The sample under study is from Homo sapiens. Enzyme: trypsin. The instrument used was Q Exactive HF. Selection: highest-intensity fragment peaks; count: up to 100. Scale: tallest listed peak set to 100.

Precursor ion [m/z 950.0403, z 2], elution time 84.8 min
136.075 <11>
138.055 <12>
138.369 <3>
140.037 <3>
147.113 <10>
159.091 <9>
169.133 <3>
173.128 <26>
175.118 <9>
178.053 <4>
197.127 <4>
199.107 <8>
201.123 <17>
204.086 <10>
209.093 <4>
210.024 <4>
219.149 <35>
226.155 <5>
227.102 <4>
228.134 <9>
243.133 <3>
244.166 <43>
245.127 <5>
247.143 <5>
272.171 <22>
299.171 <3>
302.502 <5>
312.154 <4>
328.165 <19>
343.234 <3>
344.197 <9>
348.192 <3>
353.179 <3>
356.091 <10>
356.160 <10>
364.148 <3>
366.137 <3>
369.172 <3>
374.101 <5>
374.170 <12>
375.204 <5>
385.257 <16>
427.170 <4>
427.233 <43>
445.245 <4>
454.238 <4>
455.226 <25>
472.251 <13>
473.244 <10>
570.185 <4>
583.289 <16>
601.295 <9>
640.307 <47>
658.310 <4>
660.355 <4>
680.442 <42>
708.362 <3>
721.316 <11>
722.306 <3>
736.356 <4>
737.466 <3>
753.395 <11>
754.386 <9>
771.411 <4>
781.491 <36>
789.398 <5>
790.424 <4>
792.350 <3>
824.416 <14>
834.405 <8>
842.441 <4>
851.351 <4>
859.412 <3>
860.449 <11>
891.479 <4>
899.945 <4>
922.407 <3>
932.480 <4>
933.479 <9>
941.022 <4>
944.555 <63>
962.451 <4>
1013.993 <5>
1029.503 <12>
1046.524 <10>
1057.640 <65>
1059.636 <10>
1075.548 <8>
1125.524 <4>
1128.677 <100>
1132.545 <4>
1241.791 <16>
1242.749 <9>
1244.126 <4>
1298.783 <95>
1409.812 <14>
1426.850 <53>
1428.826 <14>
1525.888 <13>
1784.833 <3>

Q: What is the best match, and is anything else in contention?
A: Q[Deamidated]PFVQGLALYTPVVLPR (confidence 0.99)

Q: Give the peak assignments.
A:
| m/z | ion |
|---|---|
| 136.08 | Imm-Y |
| 169.13 | int PV-CO |
| 175.12 | y1 |
| 197.13 | int PV |
| 199.11 | a2 |
| 209.09 | b2-H2O |
| 219.15 | int FV-CO |
| 227.10 | b2 |
| 228.13 | int VQ |
| 245.13 | int PF |
| 247.14 | int FV |
| 272.17 | y2 |
| 299.17 | int QGL |
| 344.20 | int PFV |
| 348.19 | int ALY |
| 356.16 | b3-H2O |
| 374.17 | b3 |
| 375.20 | int FVQ |
| 385.26 | y3 |
| 445.25 | a4 |
| 455.23 | b4-H2O |
| 472.25 | int PFVQ |
| 473.24 | b4 |
| 583.29 | b5-H2O |
| 601.30 | b5 |
| 640.31 | b6-H2O |
| 658.31 | b6 |
| 680.44 | y6 |
| 753.40 | b7-H2O |
| 754.39 | b7-NH3 |
| 771.41 | b7 |
| 781.49 | y7 |
| 824.42 | b8-H2O |
| 842.44 | b8 |
| 941.02 | p-H2O^2 |
| 944.56 | y8 |
| 1057.64 | y9 |
| 1128.68 | y10 |
| 1298.78 | y12 |
| 1409.81 | y13-NH3 |
| 1426.85 | y13 |
| 1525.89 | y14 |

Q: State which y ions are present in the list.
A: y1, y2, y3, y6, y7, y8, y9, y10, y12, y13 and y14.

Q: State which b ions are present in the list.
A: b2, b3, b4, b5, b6, b7 and b8.

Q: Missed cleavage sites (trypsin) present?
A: No.

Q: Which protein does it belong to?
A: Angiotensinogen (AGT, P01019), residues 212 to 228.